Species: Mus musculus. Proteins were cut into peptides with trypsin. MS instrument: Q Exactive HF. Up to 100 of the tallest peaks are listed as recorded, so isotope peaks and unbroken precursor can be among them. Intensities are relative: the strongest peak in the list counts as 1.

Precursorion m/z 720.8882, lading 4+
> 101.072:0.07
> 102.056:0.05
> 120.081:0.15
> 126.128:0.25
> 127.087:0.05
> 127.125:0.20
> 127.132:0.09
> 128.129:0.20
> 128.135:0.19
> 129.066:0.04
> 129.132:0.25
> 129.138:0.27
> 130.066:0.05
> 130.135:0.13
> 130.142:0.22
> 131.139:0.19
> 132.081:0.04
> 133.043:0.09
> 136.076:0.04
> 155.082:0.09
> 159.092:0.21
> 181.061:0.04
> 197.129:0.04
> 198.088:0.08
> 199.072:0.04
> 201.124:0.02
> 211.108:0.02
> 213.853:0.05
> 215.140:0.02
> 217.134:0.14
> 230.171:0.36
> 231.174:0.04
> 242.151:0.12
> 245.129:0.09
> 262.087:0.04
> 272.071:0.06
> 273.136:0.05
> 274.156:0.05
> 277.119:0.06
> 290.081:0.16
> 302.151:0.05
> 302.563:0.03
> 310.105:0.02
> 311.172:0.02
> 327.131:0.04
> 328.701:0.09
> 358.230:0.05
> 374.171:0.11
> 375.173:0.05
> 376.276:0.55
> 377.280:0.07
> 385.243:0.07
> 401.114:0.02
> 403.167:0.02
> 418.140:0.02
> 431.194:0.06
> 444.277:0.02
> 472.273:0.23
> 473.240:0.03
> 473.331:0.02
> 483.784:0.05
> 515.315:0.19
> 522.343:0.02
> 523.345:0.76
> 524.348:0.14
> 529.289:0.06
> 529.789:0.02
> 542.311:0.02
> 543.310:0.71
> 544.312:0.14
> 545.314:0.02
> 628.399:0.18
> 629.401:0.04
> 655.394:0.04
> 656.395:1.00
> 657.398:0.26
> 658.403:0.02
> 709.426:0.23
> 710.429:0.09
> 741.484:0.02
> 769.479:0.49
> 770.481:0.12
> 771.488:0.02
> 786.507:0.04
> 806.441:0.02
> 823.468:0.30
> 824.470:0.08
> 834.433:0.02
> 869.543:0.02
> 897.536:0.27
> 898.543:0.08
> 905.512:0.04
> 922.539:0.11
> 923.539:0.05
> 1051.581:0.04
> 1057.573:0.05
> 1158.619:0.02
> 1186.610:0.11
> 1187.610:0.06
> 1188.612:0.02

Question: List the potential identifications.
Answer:
1. [+229.1629]-GANALLQC[+57.0215]EIAGTGPFEVNWFK[+229.1629] (very high, 99%)

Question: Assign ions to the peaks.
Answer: 376.276 [y1], 523.345 [y2], 709.426 [y3], 823.468 [y4], 922.539 [y5], 1051.581 [y6], 358.230 [b2], 472.273 [b3], 543.310 [b4], 656.395 [b5], 769.479 [b6], 897.536 [b7], 1057.573 [b8], 1186.610 [b9], 806.441 [y4-NH3], 905.512 [y5-NH3], 444.277 [a3], 515.315 [a4], 628.399 [a5], 741.484 [a6], 869.543 [a7], 1158.619 [a9], 127.087 [int. GP-CO], 129.066 [int. AG], 155.082 [int. GP], 217.134 [int. PF-CO], 242.151 [int. LQ], 245.129 [int. PF], 262.087 [int. C[+57.0215]E-CO], 272.071 [int. C[+57.0215]E-H2O], 277.119 [int. FE], 290.081 [int. C[+57.0215]E], 302.151 [int. GPF], 374.171 [int. PFE], 403.167 [int. C[+57.0215]EI], 418.140 [int. QC[+57.0215]E], 431.194 [int. GPFE], 473.240 [int. PFEV], 101.072 [Q immonium], 102.056 [E immonium], 120.081 [F immonium], 133.043 [C(cam) immonium], 159.092 [W immonium], 230.171 [intact tag], 126.128 [tag reporter], 127.125 [tag reporter], 127.132 [tag reporter], 128.129 [tag reporter], 128.135 [tag reporter], 129.132 [tag reporter], 129.138 [tag reporter], 130.135 [tag reporter], 130.142 [tag reporter], 131.139 [tag reporter], 231.174 [intact tag isotope], 375.173 [int. PFE isotope], 377.280 [y1 isotope], 524.348 [y2 isotope], 544.312 [b4 isotope], 545.314 [b4 2nd isotope], 629.401 [a5 isotope], 657.398 [b5 isotope], 658.403 [b5 2nd isotope], 710.429 [y3 isotope], 770.481 [b6 isotope], 771.488 [b6 2nd isotope], 824.470 [y4 isotope], 898.543 [b7 isotope], 923.539 [y5 isotope], 1187.610 [b9 isotope], 1188.612 [b9 2nd isotope]

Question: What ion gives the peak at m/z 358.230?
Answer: m/z 358.230, ion b2, the first 2 residues (GA), charge 1+.